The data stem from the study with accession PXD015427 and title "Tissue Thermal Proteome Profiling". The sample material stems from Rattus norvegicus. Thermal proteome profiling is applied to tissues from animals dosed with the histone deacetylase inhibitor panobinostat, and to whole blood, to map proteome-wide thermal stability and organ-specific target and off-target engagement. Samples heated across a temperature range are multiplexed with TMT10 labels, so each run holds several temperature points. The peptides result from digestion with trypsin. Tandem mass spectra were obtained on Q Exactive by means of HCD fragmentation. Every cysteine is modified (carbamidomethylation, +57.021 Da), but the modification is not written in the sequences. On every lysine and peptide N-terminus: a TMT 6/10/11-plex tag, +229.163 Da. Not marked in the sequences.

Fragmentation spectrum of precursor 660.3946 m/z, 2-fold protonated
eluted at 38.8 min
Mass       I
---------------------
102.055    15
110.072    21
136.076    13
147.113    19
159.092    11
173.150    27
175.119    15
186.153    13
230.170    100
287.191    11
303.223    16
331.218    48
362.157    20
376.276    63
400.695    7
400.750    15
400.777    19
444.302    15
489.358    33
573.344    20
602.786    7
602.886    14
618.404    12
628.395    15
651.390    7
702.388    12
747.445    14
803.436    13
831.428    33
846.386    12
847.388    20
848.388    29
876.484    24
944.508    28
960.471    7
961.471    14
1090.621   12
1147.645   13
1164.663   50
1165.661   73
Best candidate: TLEEELK - leaning or TIEEEIK - doubtful
Neutral mass: 1318.775 Da
Fragment matches (top candidate): [(102.055, "immonium E"), (230.170, "cleaved tag"), (303.223, "a1+"), (331.218, "b1+"), (376.276, "y1+"), (444.302, "b2+"), (489.358, "y2+"), (573.344, "b3+"), (618.404, "y3+"), (651.390, "parent-H2O++"), (702.388, "b4+"), (747.445, "y4+"), (803.436, "a5+"), (831.428, "b5+"), (876.484, "y5+"), (944.508, "b6+")]